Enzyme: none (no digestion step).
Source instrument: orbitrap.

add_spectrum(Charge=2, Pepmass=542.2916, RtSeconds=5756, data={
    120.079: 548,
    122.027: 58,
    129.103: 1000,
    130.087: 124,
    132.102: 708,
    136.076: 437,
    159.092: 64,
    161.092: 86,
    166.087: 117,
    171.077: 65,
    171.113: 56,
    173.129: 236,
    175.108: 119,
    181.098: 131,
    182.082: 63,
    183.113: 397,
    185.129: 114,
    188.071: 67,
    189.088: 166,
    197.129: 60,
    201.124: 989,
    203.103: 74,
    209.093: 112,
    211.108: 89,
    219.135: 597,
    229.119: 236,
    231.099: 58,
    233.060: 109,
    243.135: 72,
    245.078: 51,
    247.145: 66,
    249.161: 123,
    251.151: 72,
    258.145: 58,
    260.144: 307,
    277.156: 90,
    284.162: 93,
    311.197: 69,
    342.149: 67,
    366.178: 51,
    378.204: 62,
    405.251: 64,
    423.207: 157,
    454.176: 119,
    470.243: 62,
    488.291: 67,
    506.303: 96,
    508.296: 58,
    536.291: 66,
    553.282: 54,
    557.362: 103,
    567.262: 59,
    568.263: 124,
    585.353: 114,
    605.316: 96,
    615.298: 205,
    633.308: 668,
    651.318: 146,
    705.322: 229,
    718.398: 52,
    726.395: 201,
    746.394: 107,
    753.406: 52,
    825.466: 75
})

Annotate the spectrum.
y1 = 132.102 | y2 = 219.135 | b2 = 229.119 | b5 = 651.318 | b2-H2O = 211.108 | b3-H2O = 342.149 | b4-H2O = 470.243 | b5-H2O = 633.308 | b6-H2O = 746.394 | a2 = 201.124 | int. YIT = 378.204 | int. KYI = 405.251 | int. MKY = 423.207 | int. MKYI = 536.291 | imm Y = 136.076

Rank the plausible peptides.
- EVMKYITSL	confident, 99%

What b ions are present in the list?
b2 and b5.

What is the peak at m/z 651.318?
That peak, m/z 651.318, is b5: the first 5 residues (EVMKY), charge 1+.